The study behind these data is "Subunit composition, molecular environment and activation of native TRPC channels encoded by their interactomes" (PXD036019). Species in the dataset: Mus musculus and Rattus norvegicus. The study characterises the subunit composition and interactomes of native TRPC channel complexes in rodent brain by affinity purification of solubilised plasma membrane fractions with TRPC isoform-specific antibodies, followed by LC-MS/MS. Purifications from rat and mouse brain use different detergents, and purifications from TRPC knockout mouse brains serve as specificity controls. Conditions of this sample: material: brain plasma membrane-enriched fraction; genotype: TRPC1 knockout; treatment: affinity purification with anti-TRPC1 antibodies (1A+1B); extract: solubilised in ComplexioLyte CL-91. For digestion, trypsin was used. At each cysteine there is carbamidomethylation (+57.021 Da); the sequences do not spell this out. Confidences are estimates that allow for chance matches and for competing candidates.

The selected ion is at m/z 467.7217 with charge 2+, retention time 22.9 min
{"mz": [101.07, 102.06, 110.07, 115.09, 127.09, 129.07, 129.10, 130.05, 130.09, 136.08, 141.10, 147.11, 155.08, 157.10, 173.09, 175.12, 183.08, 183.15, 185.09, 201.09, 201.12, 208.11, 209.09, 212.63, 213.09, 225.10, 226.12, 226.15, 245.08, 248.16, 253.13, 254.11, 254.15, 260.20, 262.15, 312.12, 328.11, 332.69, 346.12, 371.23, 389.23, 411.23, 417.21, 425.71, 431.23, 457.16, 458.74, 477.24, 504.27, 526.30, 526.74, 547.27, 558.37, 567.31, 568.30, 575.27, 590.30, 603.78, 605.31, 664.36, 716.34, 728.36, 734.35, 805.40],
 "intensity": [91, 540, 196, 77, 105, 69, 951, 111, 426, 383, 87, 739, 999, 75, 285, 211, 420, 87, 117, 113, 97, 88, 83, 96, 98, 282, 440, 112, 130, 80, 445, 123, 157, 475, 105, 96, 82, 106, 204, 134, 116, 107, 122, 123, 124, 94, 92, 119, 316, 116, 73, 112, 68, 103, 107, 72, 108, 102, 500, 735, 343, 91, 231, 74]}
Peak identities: 147.11 is y1 +K, 260.20 is y2 +I, 504.27 is y4 +DE, 605.31 is y5 +T, 734.35 is y6 +E, 805.40 is y7 +A, 201.09 is b2 +EA, 129.10 is y1-H2O, 130.09 is y1-NH3, 371.23 is y3-H2O, 716.34 is y6-H2O, 183.08 is b2-H2O, 312.12 is b3-H2O, 102.06 is a1, 173.09 is a2, 328.11 is internal-ETD-H2O, 346.12 is internal-ETD
Matches:
* EAETDEIK, 99%
Formula: C38H63N9O18
Mass error: -0.3 ppm
Share of listed intensity explained: 44%
Order not fixed by the main ion series: D5-E6